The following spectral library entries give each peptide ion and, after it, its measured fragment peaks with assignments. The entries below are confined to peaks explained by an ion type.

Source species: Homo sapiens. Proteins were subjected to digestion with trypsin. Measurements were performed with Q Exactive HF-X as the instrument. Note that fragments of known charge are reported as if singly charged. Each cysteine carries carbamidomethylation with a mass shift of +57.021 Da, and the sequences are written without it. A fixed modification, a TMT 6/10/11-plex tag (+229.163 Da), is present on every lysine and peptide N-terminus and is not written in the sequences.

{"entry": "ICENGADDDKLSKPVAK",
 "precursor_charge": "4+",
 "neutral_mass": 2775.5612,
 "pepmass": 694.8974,
 "moz": [133.043,230.171,315.260,343.255,376.277,447.314,503.286,546.383,604.336,632.329,643.436,746.373,989.456,1000.694,1087.727,1104.486,1200.813,1219.512,1558.070,1576.772,1673.097,1788.124,2031.210,2106.150,2134.146,2145.249,2302.272,2330.268,2434.325,2776.574],
 "intensity": [1,35,5,6,6,7,2,2,1,2,17,2,4,1,5,5,2,6,17,2,13,11,2,4,6,1,1,1,7,100],
 "ion": ["C(cam) immonium","cleaved tag","a1","b1","y1","y2","b2","y3","a3","b3","y4","b4","b7","y5","y6","b8","y7","b9","y8","b10","y9","y10","y13","a13","b13","y14","a15","b15","y16","parent"]}
Confidence: very high

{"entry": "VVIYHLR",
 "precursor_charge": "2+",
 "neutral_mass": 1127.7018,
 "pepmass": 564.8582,
 "moz": [110.072,112.087,136.076,157.109,158.093,175.119,230.171,271.177,288.204,301.245,329.240,408.236,414.215,425.262,428.308,513.397,541.393,556.343,571.300,588.327,676.461,684.388,701.411,704.456,800.479,813.523,841.515,1128.712],
 "intensity": [58,6,9,2,7,44,100,4,3,12,15,6,6,3,17,2,25,2,4,2,3,3,5,23,9,3,8,21],
 "ion": ["H immonium","R-NH3 immonium","Y immonium","y1-H2O","y1-NH3","y1","cleaved tag","y2-NH3","y2","a1","b1","y3-NH3","int IYH","y3","b2","a3","b3","parent-NH3++","y4-NH3","y4","a4","y5-NH3","y5","b4","y6","a5","b5","parent"]}
Confidence: very high

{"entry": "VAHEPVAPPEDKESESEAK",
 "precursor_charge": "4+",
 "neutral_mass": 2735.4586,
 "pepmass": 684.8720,
 "moz": [102.055,110.071,141.103,169.098,169.134,195.113,197.129,199.108,209.093,209.104,227.103,230.171,267.109,280.166,301.244,324.157,329.239,338.147,342.130,372.282,376.277,400.277,439.183,447.314,509.341,537.336,576.356,638.384,663.389,666.379,699.389,763.432,792.432,796.442,828.433,834.506,862.501,879.466,905.543,925.485,933.538,1008.507,1365.766,1480.793,1591.833,1609.837,1688.877,1706.890,1785.932,1803.943,1856.969,1874.980,2071.101],
 "intensity": [8,14,5,3,22,1,12,2,1,1,4,26,1,1,4,2,9,2,2,3,10,30,3,11,20,56,4,17,9,88,3,70,3,1,4,17,20,6,2,3,9,2,22,8,2,7,4,62,6,100,1,17,2],
 "ion": ["E immonium","H immonium","int AP-CO","int AP","int PV-CO","int PP","int PV","int EP-CO","int EP-H2O","int AH","int EP","cleaved tag","int HE","y3-NH3++","a1","int PPE","b1","int AHE","int PED","a2","y1","b2","int PPED","y2","a3","b3","y3","a4","y4","b4","int PEDK","b5","y5","int PPEDK","int PEDKE","a6","b6","y6","a7","int PPEDKE","b7","y7","y8","y9","y10-H2O","y10","y11-H2O","y11","y12-H2O","y12","y13-H2O","y13","y15"]}
Confidence: very high

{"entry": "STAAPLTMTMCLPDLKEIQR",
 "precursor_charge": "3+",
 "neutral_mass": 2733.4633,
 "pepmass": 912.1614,
 "moz": [102.055,104.053,112.087,133.043,169.098,173.093,175.119,183.150,185.092,205.101,211.145,213.087,215.086,230.171,233.096,289.208,294.182,303.178,312.193,316.133,317.203,334.144,390.256,416.263,418.251,461.293,487.307,489.288,532.331,545.307,560.326,600.393,657.379,742.467,770.463,812.474,843.515,853.500,871.511,902.565,925.563,984.540,1002.551,1015.649,1085.589,1103.600,1130.677,1210.704,1227.729,1340.814,1500.844,1631.885,1732.933,1863.970,2175.162,2319.220],
 "intensity": [3,23,3,13,3,3,27,10,3,7,9,3,5,69,10,6,17,6,16,10,15,4,5,12,17,10,3,43,8,5,100,3,28,5,33,5,4,29,43,5,3,9,8,59,13,13,3,10,65,11,18,11,10,5,11,3],
 "ion": ["E immonium","M immonium","R-NH3 immonium","C(cam) immonium","int AP","int TA","y1","int PL-CO","int PD-CO","int TM-CO","int PL","int PD","int TM-H2O","cleaved tag","int TM","a1","int PLT-H2O","y2","int PLT","int TMT-H2O","b1","int TMT","a2","y3","b2","a3","int KE","b3","a4","y4","b4","int LKE","b5","a6","b6","int PDLKE","a7","b7-H2O","b7","y5","int PDLKEI","b8-H2O","b8","y6","b9-H2O","b9","y7","y8-NH3","y8","y9","y10","y11","y12","y13","y16","b17"]}
Confidence: very high

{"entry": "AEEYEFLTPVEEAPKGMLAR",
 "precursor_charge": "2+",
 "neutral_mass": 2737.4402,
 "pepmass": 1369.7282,
 "moz": [112.087,136.076,175.119,230.171,246.157,259.093,273.213,293.114,301.208,326.172,359.241,402.256,404.146,422.156,430.251,440.183,490.282,531.299,547.303,559.294,643.381,694.363,722.358,756.466,823.406,827.504,833.390,851.401,904.562,970.475,980.460,984.589,998.470,1001.616,1055.627,1072.653,1083.559,1093.547,1111.554,1183.688,1194.591,1201.696,1212.602,1313.713,1330.737,1408.719,1429.805,1509.834,1526.859,1537.767,1609.889,1627.907,1666.810,1722.972,1740.992,1888.060,2017.107,2180.167,2309.214],
 "intensity": [2,3,22,66,5,2,22,4,38,2,4,19,2,2,51,2,4,25,10,79,2,19,43,3,26,5,2,100,2,22,2,15,79,28,6,40,10,2,48,2,15,20,29,2,11,3,4,10,96,2,5,32,3,2,19,17,7,5,3],
 "ion": ["R-NH3 immonium","Y immonium","y1","cleaved tag","y2","int EE","a1","int EY","b1","int PVE","y3","a2","int EEY-H2O","int EEY","b2","int YEF","y4","a3","y5","b3","int PKGM","a4","b4","int PKGML","a5","int PKGMLA","b5-H2O","b5","y6","a6","b6-H2O","y7-NH3","b6","y7","y8-NH3","y8","a7","b7-H2O","b7","y9-H2O","b8-H2O","y9","b8","y10-NH3","y10","b10","y11","y12-NH3","y12","b11","y13-H2O","y13","b12","y14-H2O","y14","y15","y16","y17","y18"]}
Confidence: very high

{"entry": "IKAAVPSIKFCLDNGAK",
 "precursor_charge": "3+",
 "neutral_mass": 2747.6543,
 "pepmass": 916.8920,
 "moz": [120.081,230.171,315.260,343.255,376.277,430.287,447.314,504.336,601.353,618.379,700.514,733.407,771.552,842.589,846.491,913.663,941.658,1006.520,1125.743,1153.590,1510.851,1596.087,1715.161,1743.157,1808.019,1875.191,1903.191,1907.088,2049.167,2131.299,2245.338,2373.399],
 "intensity": [39,100,9,12,19,5,5,9,26,29,11,7,8,26,5,9,34,7,7,8,8,16,4,6,25,5,5,3,3,21,3,3],
 "ion": ["F immonium","cleaved tag","a1","b1","y1","y2-NH3","y2","y3","y4-NH3","y4","b2","y5","b3","b4","y6","a5","b5","y7","b7","y8","y9","b9","a10","b10","y12","a11","b11","y13","y15","b13","b14","b16"]}
Confidence: very high